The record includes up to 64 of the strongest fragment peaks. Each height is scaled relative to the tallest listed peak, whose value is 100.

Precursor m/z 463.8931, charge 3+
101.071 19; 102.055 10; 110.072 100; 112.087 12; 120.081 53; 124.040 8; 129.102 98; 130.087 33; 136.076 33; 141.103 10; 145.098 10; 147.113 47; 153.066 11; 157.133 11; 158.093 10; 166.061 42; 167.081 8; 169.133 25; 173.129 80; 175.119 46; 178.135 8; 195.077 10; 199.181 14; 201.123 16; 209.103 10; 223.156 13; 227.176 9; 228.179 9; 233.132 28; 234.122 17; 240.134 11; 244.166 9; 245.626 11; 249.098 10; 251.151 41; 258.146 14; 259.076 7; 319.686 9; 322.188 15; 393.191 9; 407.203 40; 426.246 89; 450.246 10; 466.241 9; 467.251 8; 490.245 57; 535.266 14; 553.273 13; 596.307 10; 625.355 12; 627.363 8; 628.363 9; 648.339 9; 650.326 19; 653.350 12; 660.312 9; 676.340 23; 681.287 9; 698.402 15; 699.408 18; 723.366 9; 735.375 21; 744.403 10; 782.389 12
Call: SIQHSISM(ox)PAM(ox)R
How sure: high
Calculated mass: 1388.6541 Da
Intensity explained: 38%
Cleavages seen: 6 of 11
Precursor neutral mass: 1388.657 Da
Order not fixed by the main ion series: S1-I2, Q3-H4, I6-M8, A10-M11
Ions assigned:
| m/z | ion |
|---|---|
| 101.07 | immonium Q |
| 110.07 | immonium H |
| 112.09 | immonium R-NH3 |
| 153.07 | y_2-NH3²⁺ |
| 158.09 | y_1-NH3 |
| 173.13 | a_2 |
| 175.12 | y_1 |
| 201.12 | b_2 |
| 245.63 | y_4²⁺ |
| 393.19 | y_3 |
| 426.25 | y_4-CH4SO |
| 466.24 | b_4 |
| 490.25 | y_4 |
| 535.27 | b_5-H2O |
| 553.27 | b_5 |
| 660.31 | y_6-CH4SO |
| 735.38 | b_7-H2O |

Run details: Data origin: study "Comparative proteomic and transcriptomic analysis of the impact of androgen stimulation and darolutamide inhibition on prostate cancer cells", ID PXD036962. The sample analysed here came from Homo sapiens. Recorded for this sample: strain: VCaP; material: prostate cancer cell line. Digested with trypsin. Mass spectrometer Q Exactive Plus, fragmentation HCD.